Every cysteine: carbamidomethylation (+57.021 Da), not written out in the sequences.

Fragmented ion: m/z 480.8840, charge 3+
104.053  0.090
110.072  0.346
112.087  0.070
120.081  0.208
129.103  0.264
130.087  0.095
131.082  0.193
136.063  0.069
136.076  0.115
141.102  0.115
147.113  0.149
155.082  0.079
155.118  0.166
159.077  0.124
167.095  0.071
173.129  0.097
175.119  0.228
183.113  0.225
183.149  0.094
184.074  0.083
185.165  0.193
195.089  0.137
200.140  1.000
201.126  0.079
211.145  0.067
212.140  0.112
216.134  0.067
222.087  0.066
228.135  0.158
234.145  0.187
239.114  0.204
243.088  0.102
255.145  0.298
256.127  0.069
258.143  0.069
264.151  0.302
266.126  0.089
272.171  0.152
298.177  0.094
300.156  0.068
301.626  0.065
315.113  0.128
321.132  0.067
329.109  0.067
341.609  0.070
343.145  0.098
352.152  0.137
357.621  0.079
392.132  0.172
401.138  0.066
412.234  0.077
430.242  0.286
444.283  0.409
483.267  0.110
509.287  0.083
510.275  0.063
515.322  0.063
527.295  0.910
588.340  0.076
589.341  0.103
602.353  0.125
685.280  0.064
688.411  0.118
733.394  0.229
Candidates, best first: {"THS[Phospho]NHGSIPGTPR": 0.80, "THSNHGS[Phospho]IPGTPR": 0.15}
Same sequence; the site is what is uncertain.
Protein's organism: Neurospora crassa
Annotation (best match):
ion	m/z
y1 +R	175.119
y2 +P	272.171
y4 +GT	430.242
y5 +P	527.295
y5^2	264.151
b2 +TH	239.114
b5^2 +S[Phospho]NH	329.109
b6^2 +G	357.621
b7^2 +S	401.138
y2-NH3	255.145
y4-H2O	412.234
y5-H2O	509.287
b7-H3PO4^2	352.152
b7-H2O^2	392.132
int(PGT)	256.127
int(GSI)	258.143
int(SIP)	298.177
imm. H	110.072
imm. R-NH3	112.087

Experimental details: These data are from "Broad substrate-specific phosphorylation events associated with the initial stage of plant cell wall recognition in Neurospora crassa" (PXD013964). Origin (species): Neurospora crassa. Proteins were proteolysed with trypsin. Note that the instrument was Q Exactive.